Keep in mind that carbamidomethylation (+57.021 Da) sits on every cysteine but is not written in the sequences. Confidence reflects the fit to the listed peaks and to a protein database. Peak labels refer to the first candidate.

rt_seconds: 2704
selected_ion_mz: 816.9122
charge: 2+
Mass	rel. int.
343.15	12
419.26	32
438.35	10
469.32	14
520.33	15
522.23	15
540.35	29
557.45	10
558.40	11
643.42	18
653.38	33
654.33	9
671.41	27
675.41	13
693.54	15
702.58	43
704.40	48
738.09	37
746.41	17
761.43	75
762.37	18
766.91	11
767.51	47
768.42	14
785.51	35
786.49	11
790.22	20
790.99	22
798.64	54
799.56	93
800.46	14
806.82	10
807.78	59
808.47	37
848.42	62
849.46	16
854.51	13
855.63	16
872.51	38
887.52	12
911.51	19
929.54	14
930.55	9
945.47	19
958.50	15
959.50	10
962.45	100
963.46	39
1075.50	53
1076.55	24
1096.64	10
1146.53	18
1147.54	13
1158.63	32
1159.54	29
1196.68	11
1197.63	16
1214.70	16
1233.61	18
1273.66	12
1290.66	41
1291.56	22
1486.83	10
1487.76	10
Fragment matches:
419.26	y4
520.33	y5
704.40	y7
761.43	y8
848.42	y9
962.45	y10
1075.50	y11
1146.53	y12
1233.61	y13
1290.66	y14
702.58	y15(2+)
738.09	y16(2+)
343.15	b4
558.40	b7
671.41	b8
785.51	b9
872.51	b10
929.54	b11
1214.70	b14
1486.83	b17
945.47	y10-17
693.54	y15-18(2+)
469.32	b6-18
540.35	b7-18
653.38	b8-18
767.51	b9-18
854.51	b10-18
911.51	b11-18
1096.64	b13-17
1196.68	b14-18
1197.63	b14-17
643.42	a8
1273.66	y14-17 or a15
807.78	precursor-18(2+)
654.33	b8-18 isotope
762.37	y8 isotope
786.49	b9 isotope
849.46	y9 isotope
930.55	b11 isotope
963.46	y10 isotope
1076.55	y11 isotope
1147.54	y12 isotope
1291.56	y14 isotope
1487.76	b17 isotope
Candidate: SAALGSALNSGPSTSANK (99%)
Modifications: none; Calculated monoisotopic mass: 1631.8115 Da; Mass error: -1.0 ppm; Intensity explained: 72%; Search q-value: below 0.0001; Order taken from the database: S1-A2, P12-S13, S15-N17

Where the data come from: Organism: Magallana gigas. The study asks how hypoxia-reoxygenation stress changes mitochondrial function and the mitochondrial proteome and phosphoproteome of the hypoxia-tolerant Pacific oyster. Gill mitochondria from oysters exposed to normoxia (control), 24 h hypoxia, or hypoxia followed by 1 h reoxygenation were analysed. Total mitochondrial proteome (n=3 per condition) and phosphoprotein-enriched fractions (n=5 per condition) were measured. Sample details: material: gill mitochondria; extract: phosphoprotein-enriched mitochondrial proteins. The digestion used trypsin. Fragmentation was done with CID. Fragment tolerance: 0.5 m/z.